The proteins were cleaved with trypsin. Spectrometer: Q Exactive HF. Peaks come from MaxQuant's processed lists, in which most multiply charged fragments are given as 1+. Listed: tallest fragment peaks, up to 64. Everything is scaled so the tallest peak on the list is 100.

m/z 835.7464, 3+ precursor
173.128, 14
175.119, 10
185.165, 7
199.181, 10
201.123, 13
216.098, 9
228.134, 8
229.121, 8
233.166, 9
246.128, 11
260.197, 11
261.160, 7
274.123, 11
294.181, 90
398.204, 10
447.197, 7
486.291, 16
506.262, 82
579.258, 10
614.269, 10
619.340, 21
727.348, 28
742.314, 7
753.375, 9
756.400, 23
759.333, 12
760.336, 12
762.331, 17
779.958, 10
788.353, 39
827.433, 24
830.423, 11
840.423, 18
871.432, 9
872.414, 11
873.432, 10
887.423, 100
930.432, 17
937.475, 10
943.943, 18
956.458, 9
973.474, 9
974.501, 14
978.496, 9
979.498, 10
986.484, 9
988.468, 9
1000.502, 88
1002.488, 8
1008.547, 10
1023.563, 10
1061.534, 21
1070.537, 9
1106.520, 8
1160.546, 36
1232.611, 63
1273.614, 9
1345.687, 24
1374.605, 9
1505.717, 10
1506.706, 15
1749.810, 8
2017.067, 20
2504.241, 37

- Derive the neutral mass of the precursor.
  2504.217 Da, the result of (m/z minus 1.00728) times 3.

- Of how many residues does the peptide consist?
  It has 23 residues.

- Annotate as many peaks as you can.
  246.128 internal IC(+57.02)-CO
274.123 internal IC(+57.02)
294.181 y2
398.204 b4
506.262 y4
619.340 y5
753.375 y13²⁺
756.400 y6
788.353 b8
827.433 y7
887.423 b9
943.943 b18²⁺
974.501 y8
1000.502 b10
1061.534 y9
1106.520 b21²⁺
1160.546 b11
1232.611 y11
1273.614 b12
1345.687 y12
1505.717 y13
1749.810 b17

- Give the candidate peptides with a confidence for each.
  KPGDGFDAVIC(+57.02)LGNSFAHLPDFK (0.99)

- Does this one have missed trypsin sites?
  Zero missed sites.